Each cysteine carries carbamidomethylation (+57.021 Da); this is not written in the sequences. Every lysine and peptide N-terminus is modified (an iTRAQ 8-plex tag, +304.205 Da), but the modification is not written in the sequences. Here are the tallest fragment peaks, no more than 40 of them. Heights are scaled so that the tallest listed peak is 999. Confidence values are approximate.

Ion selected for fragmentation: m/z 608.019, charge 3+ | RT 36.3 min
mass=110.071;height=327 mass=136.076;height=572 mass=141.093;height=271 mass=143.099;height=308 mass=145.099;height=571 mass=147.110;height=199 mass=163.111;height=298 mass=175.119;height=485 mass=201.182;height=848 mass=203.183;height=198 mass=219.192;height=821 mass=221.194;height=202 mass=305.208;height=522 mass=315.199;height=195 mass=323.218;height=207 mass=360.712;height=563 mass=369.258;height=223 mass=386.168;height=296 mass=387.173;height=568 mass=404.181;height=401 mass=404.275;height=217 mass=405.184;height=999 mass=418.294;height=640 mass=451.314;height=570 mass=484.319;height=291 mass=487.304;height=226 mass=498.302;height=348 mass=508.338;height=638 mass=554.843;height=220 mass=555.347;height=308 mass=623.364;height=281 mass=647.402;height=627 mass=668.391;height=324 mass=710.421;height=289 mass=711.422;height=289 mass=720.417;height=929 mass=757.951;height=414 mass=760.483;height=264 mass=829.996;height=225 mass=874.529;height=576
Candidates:
1. ITQLNVEPDGK [secure, 99%]
Mods: only the fixed ones
Molecular formula: C66[13C]14H136N20[15N]2O25
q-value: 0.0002
Source protein: Peroxiredoxin-5 (C7M84_006671, A0A423TEB0)
Assignments:
- 360.712: y4++
- 418.294: b1+
- 451.314: y1+
- 508.338: y2+
- 623.364: y3+
- 647.402: b3+
- 720.417: y4+
- 760.483: b4+
- 874.529: b5+

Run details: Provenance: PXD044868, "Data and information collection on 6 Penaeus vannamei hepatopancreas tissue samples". Sample source (organism): Penaeus vannamei. Recorded for this sample: material: hepatopancreas; treatment: white spot syndrome virus infection; time: 12 h post infection. Digestion enzyme: trypsin. The instrument used was Q Exactive HF.